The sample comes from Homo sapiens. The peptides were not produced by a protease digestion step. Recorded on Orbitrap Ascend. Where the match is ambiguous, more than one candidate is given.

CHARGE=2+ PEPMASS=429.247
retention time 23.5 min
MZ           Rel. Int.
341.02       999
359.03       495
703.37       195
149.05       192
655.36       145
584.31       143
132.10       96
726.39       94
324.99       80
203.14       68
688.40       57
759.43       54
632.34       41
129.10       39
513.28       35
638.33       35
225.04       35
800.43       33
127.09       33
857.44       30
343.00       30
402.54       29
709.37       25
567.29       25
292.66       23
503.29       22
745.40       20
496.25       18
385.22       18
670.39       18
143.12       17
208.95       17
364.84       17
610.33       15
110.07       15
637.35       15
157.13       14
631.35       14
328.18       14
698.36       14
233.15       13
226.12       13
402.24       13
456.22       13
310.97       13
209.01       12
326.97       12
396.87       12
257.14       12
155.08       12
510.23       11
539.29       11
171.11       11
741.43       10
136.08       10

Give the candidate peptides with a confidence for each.
KANAQAAAL [85%]; LRDQAAAL [10%]
Another sequence also explains some of the peaks.

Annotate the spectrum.
655.36 [b7], 584.31 [b6], 132.10 [y1], 726.39 [b8], 203.14 [y2], 513.28 [b5], 638.33 [b7-NH3], 709.37 [b8-NH3], 567.29 [b6-NH3], 292.66 [b6++], 496.25 [b5-NH3], 385.22 [b4], 637.35 [b7-H2O], 328.18 [b7++], 257.14 [b5++]
Probably co-isolated: GPAERSGAL [z=2] - 155.08 [b2], 226.12 [b3], 503.29 [y5], 632.34 [y6], 703.37 [y7], 800.43 [y8]